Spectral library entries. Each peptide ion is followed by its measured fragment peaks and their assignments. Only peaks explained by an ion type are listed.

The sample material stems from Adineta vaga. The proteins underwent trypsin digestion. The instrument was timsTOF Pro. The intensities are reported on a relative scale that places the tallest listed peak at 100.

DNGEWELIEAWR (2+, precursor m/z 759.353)
<pre>
230.077|10 [b2]
269.087|4 [b3-H2O]
287.099|20 [b3]
301.113|3 [internal-NGE]
316.131|5 [internal-EW]
361.198|16 [y2]
373.151|3 [internal-GEW]
388.147|16 [a4]
398.132|14 [b4-H2O]
399.117|30 [b4-NH3]
416.140|33 [b4]
432.236|31 [y3]
502.196|3 [internal-GEWE]
543.272|7 [y4-H2O]
551.791|13 [y8^2+]
561.279|96 [y4]
574.226|12 [a5]
584.210|8 [b5-H2O]
585.193|17 [b5-NH3]
602.221|23 [b5]
635.815|4 [y10-H2O^2+]
674.363|98 [y5]
713.254|10 [b6-H2O]
714.239|28 [b6-NH3]
731.261|27 [b6]
750.350|14 [p-H2O^2+]
750.852|23 [p-H2O^2+ 13C]
787.445|100 [y6]
816.351|6 [a7]
826.340|6 [b7-H2O]
827.323|19 [b7-NH3]
844.348|26 [b7]
898.479|8 [y7-H2O]
916.489|89 [y7]
939.425|4 [b8-H2O]
940.409|6 [b8-NH3]
957.428|11 [b8]
1086.478|3 [b9]
1102.567|68 [y8]
1231.615|5 [y9]
1232.611|7 [y9 13C]
1288.633|15 [y10]
</pre>
Probability: 0.99

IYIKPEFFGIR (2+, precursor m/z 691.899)
<pre>
242.185|2 [internal-IK]
249.160|8 [a2]
277.155|13 [b2]
345.226|2 [y3]
390.239|3 [b3]
433.230|3 [y7^2+]
475.266|2 [y4-NH3]
497.283|4 [y8^2+]
518.341|1 [b4]
553.828|4 [y9^2+]
622.343|1 [y5-NH3]
635.355|13 [y10^2+]
639.363|8 [y5]
744.428|2 [b6]
768.405|6 [y6]
848.430|6 [y7-NH3]
865.458|100 [y7]
993.550|22 [y8]
1095.586|1 [b9]
1106.631|11 [y9]
1269.696|2 [y10]
</pre>
Probability: 0.99

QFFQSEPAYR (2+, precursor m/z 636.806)
<pre>
248.138|8 [a2]
258.124|4 [b2-H2O]
259.109|6 [b2-NH3]
276.134|12 [b2]
338.182|4 [y2]
406.180|7 [b3-NH3]
416.704|3 [y7-H2O^2+]
423.204|18 [b3]
489.247|9 [y4-NH3]
506.274|69 [y4]
533.256|5 [b4-H2O]
617.311|5 [y5-H2O]
618.292|2 [y5-NH3]
627.801|85 [p-H2O^2+]
704.340|6 [y6-H2O]
722.347|100 [y6]
749.326|8 [b6-H2O]
832.395|8 [y7-H2O]
833.378|27 [y7-NH3]
850.408|56 [y7]
980.456|4 [y8-NH3]
997.475|59 [y8]
1144.543|10 [y9]
</pre>
Probability: 0.99

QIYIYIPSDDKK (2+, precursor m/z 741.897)
<pre>
214.159|9 [a2]
242.151|9 [b2]
275.210|5 [y2]
377.223|3 [a3]
387.202|5 [b3-H2O]
388.192|16 [b3-NH3]
390.237|4 [y3]
405.215|14 [b3]
415.149|6 [internal-PSDD]
440.220|6 [internal-YIY]
490.306|4 [a4]
500.288|5 [b4-H2O]
501.273|30 [b4-NH3]
505.266|7 [y4]
518.298|12 [b4]
543.242|15 [internal-PSDDK]
592.296|3 [y5]
621.329|4 [y10^2+]
653.366|5 [a5]
663.355|8 [b5-H2O]
664.336|15 [b5-NH3]
671.339|5 [y6-H2O]
681.367|5 [b5]
689.348|100 [y6]
732.891|21 [p-H2O^2+]
733.392|44 [p-NH3^2+]
776.433|9 [b6-H2O]
794.448|5 [b6]
802.435|31 [y7]
965.492|50 [y8]
1078.581|23 [y9]
1241.644|21 [y10]
</pre>
Probability: 0.99

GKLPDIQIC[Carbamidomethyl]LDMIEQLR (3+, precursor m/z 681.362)
<pre>
282.180|14 [b3-NH3]
299.208|15 [b3]
374.173|15 [internal-MIE]
454.230|13 [internal-PDIQ]
504.265|15 [b9-H2O^2+]
545.303|79 [y4]
645.825|13 [y10^2+]
658.387|100 [y5]
700.855|18 [y11-H2O^2+]
789.427|24 [y6]
848.481|25 [b8-NH3]
865.498|15 [b8]
904.452|56 [y7]
1017.533|12 [y8]
</pre>
Probability: 0.99